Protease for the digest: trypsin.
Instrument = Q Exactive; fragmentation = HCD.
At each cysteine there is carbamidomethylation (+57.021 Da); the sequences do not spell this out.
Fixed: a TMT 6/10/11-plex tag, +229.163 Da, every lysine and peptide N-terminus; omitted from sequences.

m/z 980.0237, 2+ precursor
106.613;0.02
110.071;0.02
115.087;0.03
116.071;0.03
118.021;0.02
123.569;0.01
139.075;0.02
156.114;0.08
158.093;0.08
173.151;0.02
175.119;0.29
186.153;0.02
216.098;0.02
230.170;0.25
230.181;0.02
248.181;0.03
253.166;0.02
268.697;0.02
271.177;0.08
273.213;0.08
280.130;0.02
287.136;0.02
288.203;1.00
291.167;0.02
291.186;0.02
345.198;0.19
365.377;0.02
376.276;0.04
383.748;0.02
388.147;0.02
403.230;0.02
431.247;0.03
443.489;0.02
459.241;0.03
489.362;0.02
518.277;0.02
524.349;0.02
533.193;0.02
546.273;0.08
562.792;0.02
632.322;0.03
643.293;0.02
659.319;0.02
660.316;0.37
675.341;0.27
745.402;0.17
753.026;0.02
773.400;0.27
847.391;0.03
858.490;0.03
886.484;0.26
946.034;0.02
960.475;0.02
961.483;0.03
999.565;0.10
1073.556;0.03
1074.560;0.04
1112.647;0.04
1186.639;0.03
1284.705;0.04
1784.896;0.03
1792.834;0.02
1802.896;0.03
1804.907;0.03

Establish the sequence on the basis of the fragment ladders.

The precursor appears at m/z 980.0237 with charge 2+; its neutral mass is 1958.033 Da.

For the y series, read from the C-terminus and start from water plus a proton (19.018):
y1 175.119: +156.101 = R
y2 288.203: +113.084 = L/I
y3 403.230: +115.027 = D
y(n) 675.341: +272.111 = a gap, not read here
y(n) 847.391: +172.050 = perhaps D + G (order unknown)
y(n) 960.475: +113.084 = L/I
y(n) 1073.556: +113.081 = L/I
y(n) 1186.639: +113.083 = L/I
Interval from the last y ion to the full peptide (MH+): 772.40 = a gap, not read here

The b series is read from the N-terminus and starts from a proton (1.007):
b1 345.198: +344.191 = D with the terminal +229.16
b2 459.241: +114.043 = N
b3 546.273: +87.032 = S
b4 660.316: +114.043 = N
b5 773.400: +113.084 = L/I
b6 886.484: +113.084 = L/I
b7 999.565: +113.081 = L/I
b8 1112.647: +113.082 = L/I
b10 1284.705: +172.058 = perhaps D + G (order unknown)

These singly charged ions give only part of the sequence: DNSNLLLL[172.058 Da][272.111 Da]DLR. Mass does not tell L from I, so L stands for either.

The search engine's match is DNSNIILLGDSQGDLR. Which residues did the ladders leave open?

GD accounts for the 172.058 gap (calc. 172.048).
SQG accounts for the 272.111 gap (calc. 272.112).
Total: 1958.027 Da calculated, 1958.033 Da from the precursor.

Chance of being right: 0.99
What each peak is:
ion	m/z
y1-NH3	158.093
y1	175.119
SQ internal	216.098
tag ion	230.170
y2-NH3	271.177
y2	288.203
b1	345.198
GDSQ internal	388.147
y3	403.230
a2	431.247
b2	459.241
a3	518.277
b3	546.273
a4	632.322
b4-NH3	643.293
b4	660.316
y6	675.341
a5	745.402
b5	773.400
y8	847.391
a6	858.490
b6	886.484
y9	960.475
b7	999.565
y10	1073.556
y10 isotope	1074.560
b8	1112.647
y11	1186.639
b10	1284.705